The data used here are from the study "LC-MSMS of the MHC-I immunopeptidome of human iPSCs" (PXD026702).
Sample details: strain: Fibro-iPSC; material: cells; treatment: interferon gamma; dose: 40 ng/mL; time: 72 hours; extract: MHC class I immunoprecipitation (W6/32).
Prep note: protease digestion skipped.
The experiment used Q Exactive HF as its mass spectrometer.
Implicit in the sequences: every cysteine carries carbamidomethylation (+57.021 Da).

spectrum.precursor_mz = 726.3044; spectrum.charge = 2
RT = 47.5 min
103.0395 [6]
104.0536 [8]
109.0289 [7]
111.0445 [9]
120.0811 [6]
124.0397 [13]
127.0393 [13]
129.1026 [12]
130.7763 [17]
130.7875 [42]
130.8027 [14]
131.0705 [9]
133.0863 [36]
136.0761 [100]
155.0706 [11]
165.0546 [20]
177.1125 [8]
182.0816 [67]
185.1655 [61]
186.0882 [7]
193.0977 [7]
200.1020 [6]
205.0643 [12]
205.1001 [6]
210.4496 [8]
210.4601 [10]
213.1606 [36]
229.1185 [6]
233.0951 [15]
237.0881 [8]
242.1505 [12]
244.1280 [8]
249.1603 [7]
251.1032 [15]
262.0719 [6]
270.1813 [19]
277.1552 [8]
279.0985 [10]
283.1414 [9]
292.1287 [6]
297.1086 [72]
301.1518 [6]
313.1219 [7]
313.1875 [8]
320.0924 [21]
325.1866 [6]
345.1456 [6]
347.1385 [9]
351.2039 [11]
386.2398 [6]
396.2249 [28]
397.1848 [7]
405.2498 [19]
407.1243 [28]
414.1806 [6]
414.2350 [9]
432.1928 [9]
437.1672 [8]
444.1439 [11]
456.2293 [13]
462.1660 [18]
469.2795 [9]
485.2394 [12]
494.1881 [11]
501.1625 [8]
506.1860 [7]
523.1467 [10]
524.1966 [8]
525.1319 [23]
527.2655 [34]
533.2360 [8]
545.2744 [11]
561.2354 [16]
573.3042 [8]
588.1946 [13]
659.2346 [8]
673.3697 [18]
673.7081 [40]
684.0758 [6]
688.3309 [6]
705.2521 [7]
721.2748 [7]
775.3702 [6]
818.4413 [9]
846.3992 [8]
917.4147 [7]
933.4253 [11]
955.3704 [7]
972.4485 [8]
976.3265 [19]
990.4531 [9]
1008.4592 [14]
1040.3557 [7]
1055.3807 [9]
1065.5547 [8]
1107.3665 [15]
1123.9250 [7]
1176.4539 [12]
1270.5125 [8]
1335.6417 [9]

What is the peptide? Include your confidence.
LVGYGTDSASGM(ox)DY, probability 0.99

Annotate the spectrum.
182.0816: y1+
297.1086: y2+
444.1439: y3+
501.1625: y4+
588.1946: y5+
659.2346: y6+
213.1606: b2+
270.1813: b3+
1008.4592: b11+
1270.5125: b13+
279.0985: y2-H2O+
437.1672: y4-CH4SO+
524.1966: y5-CH4SO+
955.3704: y10-CH4SO+
573.3042: b6-H2O+
688.3309: b7-H2O+
775.3702: b8-H2O+
846.3992: b9-H2O+
933.4253: b10-H2O+
990.4531: b11-H2O+
185.1655: a2+
320.0924: int(GM(ox)D)
407.1243: int(SGM(ox)D)
104.0536: immonium M
136.0761: immonium Y

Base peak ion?
The peak at m/z 136.0761 is the ion immonium Y, which here means the immonium ion of tyrosine.